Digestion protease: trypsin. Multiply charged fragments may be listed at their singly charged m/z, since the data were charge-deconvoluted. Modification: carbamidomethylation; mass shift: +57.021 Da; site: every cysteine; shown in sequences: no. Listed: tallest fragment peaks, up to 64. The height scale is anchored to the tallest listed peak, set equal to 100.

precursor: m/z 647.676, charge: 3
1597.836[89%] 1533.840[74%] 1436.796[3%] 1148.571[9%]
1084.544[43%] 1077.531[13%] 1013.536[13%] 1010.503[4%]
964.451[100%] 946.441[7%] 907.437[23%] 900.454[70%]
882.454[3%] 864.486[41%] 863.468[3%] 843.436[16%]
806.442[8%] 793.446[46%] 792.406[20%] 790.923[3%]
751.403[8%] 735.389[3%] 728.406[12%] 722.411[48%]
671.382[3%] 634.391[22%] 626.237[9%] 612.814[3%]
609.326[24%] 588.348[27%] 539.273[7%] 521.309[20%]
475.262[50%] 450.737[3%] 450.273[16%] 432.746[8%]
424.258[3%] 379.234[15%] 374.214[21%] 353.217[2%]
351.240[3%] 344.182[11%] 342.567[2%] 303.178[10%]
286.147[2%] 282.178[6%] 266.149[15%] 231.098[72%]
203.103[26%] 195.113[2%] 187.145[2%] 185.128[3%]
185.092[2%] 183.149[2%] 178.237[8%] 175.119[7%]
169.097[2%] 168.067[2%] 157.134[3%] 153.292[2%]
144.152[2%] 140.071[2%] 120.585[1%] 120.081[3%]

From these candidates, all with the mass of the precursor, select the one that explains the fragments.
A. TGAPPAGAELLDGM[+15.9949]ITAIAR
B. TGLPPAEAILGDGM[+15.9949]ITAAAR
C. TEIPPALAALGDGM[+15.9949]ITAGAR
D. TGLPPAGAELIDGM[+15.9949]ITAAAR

Answer: C, TEIPPALAALGDGM[+15.9949]ITAGAR. Matched b and y ion counts: 1 for A, 1 for B, 19 for C and 1 for D.

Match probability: 0.99
Annotation: 157.13 = internal-AL-CO, 169.10 = internal-PA, 175.12 = y1, 185.13 = internal-AL, 195.11 = internal-PP, 203.10 = a2, 231.10 = b2, 266.15 = internal-PPA, 286.15 = y3-NH3, 303.18 = y3, 344.18 = b3, 353.22 = internal-PALA, 374.21 = y4, 379.23 = internal-IPPA, 424.26 = internal-PALAA, 450.27 = internal-PPALA, 475.26 = y5, 521.31 = internal-PPALAA, 539.27 = y11++, 588.35 = y6, 609.33 = b6, 671.38 = y7-CH4SO, 722.41 = b7, 728.41 = y8-CH4SO, 735.39 = y7, 792.41 = y8, 793.45 = b8, 843.44 = y9-CH4SO, 864.49 = b9, 900.45 = y10-CH4SO, 907.44 = y9, 946.44 = y10-H2O, 964.45 = y10, 1013.54 = y11-CH4SO, 1077.53 = y11, 1148.57 = y12, 1436.80 = y16-CH4SO, 1533.84 = y17-CH4SO, 1597.84 = y17